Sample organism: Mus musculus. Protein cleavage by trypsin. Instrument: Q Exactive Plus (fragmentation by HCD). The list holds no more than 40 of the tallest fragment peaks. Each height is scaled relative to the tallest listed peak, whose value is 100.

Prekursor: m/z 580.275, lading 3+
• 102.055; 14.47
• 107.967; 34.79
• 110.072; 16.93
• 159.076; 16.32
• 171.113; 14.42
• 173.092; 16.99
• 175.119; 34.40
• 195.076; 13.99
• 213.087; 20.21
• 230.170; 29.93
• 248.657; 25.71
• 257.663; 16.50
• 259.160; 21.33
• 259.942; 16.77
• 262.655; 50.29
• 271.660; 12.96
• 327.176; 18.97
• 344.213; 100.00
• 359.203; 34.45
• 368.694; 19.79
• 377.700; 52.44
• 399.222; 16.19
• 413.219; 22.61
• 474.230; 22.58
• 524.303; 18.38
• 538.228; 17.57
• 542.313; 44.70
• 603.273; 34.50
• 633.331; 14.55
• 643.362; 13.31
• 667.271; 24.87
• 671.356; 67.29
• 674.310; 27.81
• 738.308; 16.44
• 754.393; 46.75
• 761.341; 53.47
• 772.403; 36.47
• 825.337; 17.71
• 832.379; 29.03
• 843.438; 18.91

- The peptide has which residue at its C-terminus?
  R (arginine).

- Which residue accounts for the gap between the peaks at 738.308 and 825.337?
  Gap 87.029: serine (S), residue mass 87.032.

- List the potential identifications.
  (tmt)-NPTETAASAEDM(ox)TR
ID confidence: confident, 99%

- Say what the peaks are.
  b1 344.213 | b4 671.356 | y7-CH4SO 761.341 | b5-H2O 754.393 | b3 542.313 | b5 772.403 | y5-CH4SO 603.273 | y3-CH4SO 359.203 | y1 175.119 | tag ion 230.170 | y8-CH4SO 832.379 | y6-CH4SO 674.310 | y5 667.271 | y4-CH4SO 474.230 | b6 843.438 | b3-H2O 524.303 | y7 825.337 | y4 538.228 | y6 738.308 | immonium E 102.055 | a4 643.362

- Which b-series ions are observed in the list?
  b1, b3, b4, b5 and b6.

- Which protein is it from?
  SH3 domain-binding protein 1 (Sh3bp1, P55194), residues 541 to 554; number of other genes with the same peptide: 1.

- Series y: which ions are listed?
  y1, y4, y5, y6 and y7.